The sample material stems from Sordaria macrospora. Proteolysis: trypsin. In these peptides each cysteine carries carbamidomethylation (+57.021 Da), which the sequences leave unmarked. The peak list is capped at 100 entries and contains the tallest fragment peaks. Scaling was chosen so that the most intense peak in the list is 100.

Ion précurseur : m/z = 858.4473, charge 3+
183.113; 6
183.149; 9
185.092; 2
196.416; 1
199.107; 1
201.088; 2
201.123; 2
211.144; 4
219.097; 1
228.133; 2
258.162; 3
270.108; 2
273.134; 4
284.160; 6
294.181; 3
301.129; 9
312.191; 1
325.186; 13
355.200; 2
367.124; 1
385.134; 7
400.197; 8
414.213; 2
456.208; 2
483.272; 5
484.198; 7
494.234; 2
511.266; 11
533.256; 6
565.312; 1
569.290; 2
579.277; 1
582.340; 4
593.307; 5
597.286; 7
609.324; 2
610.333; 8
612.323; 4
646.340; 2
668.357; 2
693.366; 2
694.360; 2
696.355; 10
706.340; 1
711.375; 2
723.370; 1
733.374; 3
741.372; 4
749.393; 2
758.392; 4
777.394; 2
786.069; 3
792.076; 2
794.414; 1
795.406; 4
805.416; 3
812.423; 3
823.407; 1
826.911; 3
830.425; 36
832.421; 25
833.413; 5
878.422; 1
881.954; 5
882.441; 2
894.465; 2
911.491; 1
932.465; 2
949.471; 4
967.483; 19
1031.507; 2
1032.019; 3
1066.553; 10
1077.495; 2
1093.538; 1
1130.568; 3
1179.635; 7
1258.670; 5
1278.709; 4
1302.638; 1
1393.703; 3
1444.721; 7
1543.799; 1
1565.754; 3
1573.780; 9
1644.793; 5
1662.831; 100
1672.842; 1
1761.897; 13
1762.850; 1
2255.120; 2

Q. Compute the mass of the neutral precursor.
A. Neutral mass: 2572.320 Da; formula: (m/z − 1.00728) × 3.

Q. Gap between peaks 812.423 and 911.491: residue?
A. The interval measures 99.068 and matches valine (V), residue mass 99.068.

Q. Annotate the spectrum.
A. 219.097: y2+, 533.256: y5+, 646.340: y6+, 733.374: y7+, 830.425: y8+, 967.483: y9+, 1066.553: y10+, 1179.635: y11+, 1278.709: y12+, 1662.831: y16+, 1761.897: y17+, 1031.507: y19++, 201.123: b2+, 812.423: b7+, 911.491: b8+, 201.088: y2-H2O+, 949.471: y9-H2O+, 823.407: y16-NH3++, 2255.120: y21-NH3+, 183.113: b2-H2O+, 284.160: b3-H2O+, 609.324: b6-NH3+, 794.414: b7-H2O+, 795.406: b7-NH3+, 894.465: b8-NH3+, 183.149: internal PI-CO, 185.092: internal PS, 199.107: internal TP, 211.144: internal PI, 228.133: internal IN, 270.108: internal PGD, 273.134: internal NW-CO, 294.181: internal TPI-H2O, 301.129: internal NW, 312.191: internal TPI, 325.186: internal PIN, 385.134: internal PGDD, 400.197: internal NWV, 414.213: internal INW, 511.266: internal PINW, 597.286: internal PGDDVI, 610.333: internal PINWV

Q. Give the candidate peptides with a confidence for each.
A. VTTPINWVPGDDVIVHPSIKGEEA
Confidence: confident

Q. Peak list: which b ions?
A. b2, b7 and b8.

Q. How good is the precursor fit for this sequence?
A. m/z (calc) = 858.4464; error = +1.1 ppm.

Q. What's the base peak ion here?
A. The identity of the m/z 1662.831 peak is y16+: the last 16 residues (PGDDVIVHPSIKGEEA), charge 1+.